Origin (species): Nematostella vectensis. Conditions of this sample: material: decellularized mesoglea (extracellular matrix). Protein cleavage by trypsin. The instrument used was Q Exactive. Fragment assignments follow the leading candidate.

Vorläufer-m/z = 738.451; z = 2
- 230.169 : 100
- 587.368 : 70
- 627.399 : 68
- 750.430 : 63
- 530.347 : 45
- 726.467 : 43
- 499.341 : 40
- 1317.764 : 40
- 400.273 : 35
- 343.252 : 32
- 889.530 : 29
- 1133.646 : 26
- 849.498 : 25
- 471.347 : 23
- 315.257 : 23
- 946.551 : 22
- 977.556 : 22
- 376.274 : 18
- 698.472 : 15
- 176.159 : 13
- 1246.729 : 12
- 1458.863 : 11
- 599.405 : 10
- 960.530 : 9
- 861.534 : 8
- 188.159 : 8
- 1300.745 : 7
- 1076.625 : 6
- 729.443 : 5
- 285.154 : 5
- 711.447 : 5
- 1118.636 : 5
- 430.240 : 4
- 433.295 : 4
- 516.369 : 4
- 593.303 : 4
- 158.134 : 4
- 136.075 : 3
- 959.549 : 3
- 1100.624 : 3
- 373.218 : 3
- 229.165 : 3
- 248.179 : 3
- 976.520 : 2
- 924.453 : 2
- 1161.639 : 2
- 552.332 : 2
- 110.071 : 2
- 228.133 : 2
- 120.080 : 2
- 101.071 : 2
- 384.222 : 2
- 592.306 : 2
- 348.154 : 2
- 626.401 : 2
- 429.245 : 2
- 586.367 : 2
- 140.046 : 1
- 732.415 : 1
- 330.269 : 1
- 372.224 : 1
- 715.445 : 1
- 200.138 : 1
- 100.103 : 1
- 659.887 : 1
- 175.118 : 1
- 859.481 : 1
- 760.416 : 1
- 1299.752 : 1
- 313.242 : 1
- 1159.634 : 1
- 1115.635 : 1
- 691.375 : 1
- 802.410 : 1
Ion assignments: 376.274 is y1, 433.295 is y2, 530.347 is y3, 587.368 is y4, 750.430 is y5, 849.498 is y6, 977.556 is y7, 1076.625 is y8, 1133.646 is y9, 343.252 is b1, 400.273 is b2, 499.341 is b3, 627.399 is b4, 726.467 is b5, 889.530 is b6, 946.551 is b7, 1100.624 is b9, 960.530 is y7-NH3, 315.257 is a1, 471.347 is a3, 599.405 is a4, 698.472 is a5, 861.534 is a6, 729.443 is precursor-H2O^2, 200.138 is int VQ-CO, 228.133 is int VQ, 285.154 is int GVQ, 384.222 is int GVQV, 101.071 is imm Q, 136.075 is imm Y, 230.169 is cleaved tag
Proposed sequence: [TMT6plex]-LGVQVYGPGK[TMT6plex] - 0.99
Chemical formula: C63[13C]8H116N14[15N]2O17 | Matched intensity: 82% | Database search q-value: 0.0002